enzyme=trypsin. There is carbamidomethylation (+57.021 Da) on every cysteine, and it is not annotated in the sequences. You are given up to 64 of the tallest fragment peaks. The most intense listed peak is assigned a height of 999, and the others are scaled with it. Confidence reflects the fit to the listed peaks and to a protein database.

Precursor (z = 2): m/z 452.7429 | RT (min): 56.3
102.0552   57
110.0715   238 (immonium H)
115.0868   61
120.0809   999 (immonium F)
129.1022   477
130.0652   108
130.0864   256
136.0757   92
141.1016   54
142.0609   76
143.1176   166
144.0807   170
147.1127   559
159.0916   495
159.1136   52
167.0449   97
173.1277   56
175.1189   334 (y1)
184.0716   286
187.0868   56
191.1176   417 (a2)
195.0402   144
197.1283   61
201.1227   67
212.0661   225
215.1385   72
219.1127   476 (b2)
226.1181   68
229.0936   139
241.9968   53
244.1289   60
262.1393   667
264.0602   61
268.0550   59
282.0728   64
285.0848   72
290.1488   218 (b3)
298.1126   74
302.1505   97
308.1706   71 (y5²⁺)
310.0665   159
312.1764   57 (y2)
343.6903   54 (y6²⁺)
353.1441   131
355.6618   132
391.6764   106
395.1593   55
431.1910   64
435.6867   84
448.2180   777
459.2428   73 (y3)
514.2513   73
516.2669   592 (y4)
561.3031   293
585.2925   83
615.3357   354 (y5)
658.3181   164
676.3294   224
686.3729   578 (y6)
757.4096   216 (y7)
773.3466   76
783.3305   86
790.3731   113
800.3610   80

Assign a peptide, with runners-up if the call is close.
FAAVGFHR, 99%

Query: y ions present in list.
y1, y2, y3, y4, y5, y6 and y7.